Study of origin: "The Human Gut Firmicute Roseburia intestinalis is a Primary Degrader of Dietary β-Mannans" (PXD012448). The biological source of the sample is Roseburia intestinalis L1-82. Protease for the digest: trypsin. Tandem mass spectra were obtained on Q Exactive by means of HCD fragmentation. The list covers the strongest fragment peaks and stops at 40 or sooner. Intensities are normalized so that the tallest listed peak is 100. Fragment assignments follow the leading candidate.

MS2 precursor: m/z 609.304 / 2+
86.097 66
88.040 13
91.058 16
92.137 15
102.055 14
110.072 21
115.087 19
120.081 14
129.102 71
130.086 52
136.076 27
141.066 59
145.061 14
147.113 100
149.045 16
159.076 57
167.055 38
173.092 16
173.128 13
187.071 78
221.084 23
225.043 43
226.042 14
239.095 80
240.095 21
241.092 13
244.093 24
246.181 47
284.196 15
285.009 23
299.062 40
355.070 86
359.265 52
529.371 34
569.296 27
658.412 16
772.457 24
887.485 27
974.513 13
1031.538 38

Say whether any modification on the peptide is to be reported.
No, there is none to report.

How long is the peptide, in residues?
Length: 12 residues.

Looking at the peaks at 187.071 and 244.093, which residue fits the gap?
Between the peaks lies a gap of 57.022, matching glycine (G), for which the residue mass is 57.021.

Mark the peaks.
147.113,y1
246.181,y2
359.265,y3
529.371,y5
658.412,y6
772.457,y7
887.485,y8
974.513,y9
1031.538,y10
187.071,b2
244.093,b3
129.102,y1-H2O
130.086,y1-NH3
159.076,a2
145.061,int. GS
284.196,int. GIL
86.097,imm L/I
88.040,imm D
102.055,imm E

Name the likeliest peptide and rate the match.
ADGSDNEGILVK
Chance of being right: 99%

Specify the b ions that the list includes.
b2 and b3.